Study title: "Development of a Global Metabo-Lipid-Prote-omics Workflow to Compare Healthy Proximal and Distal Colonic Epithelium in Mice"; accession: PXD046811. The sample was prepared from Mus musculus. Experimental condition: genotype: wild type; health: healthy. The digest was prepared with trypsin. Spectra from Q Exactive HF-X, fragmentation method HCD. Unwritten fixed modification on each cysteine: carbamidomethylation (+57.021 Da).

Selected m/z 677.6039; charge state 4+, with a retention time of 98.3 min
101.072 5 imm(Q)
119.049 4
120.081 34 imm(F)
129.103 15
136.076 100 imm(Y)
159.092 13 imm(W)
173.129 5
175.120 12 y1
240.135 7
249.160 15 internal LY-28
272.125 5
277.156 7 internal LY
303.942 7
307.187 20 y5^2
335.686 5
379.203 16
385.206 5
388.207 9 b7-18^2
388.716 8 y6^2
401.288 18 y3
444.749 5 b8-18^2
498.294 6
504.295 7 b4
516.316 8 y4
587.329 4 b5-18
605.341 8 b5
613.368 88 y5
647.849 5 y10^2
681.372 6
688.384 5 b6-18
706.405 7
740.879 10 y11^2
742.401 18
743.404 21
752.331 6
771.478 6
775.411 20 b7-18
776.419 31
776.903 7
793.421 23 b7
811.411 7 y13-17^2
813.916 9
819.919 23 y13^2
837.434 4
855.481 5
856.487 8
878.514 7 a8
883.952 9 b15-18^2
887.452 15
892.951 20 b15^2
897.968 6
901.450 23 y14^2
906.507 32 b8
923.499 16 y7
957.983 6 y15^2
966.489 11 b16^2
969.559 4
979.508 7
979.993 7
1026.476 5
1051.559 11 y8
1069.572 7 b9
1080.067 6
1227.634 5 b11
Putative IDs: {"RLYATTSLYSAWDKQFYPDLIR": "99%"}
Modifications: none
Molecular formula: C127H187N31O35
Calculated mass: 2706.3806 Da
Intensity explained: 70%
Backbone bonds with an ion: 14 of 21
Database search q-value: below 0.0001
Neutral mass: 2706.386 Da
Residues the ladder does not order: R1-A4, T6-S7, S10-A11, D13-K14
Another precursor seems to contribute: AAELLLPAAAAWR, charge 2, m/z 676.88; its peaks: b3 272.13, b4 385.21, b5 498.29, y7 742.40, y8 855.48